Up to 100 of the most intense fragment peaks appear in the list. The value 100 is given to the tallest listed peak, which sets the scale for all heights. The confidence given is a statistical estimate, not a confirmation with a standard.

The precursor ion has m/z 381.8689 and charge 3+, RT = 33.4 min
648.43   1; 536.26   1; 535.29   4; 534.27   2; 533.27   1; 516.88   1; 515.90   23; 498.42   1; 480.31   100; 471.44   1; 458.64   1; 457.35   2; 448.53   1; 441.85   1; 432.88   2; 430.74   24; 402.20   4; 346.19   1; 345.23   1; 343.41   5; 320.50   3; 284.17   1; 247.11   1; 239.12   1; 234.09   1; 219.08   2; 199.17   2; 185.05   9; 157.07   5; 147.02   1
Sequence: LARGEEGQQR (prob. 80%)
Ions assigned: 402.20 = y7²⁺, 480.31 = y8²⁺, 515.90 = y9²⁺, 185.05 = b2

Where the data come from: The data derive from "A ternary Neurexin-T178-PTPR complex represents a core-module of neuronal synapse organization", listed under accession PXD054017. Species in the dataset: Mus musculus and Rattus norvegicus. Conditions of this sample: material: brain membrane fraction; treatment: affinity purification with anti-NRX1-3; method: Orbitrap Elite, CID top10. Proteolysis: trypsin. Ion dissociation was performed by CID. Fragment tolerance: 0.5 m/z.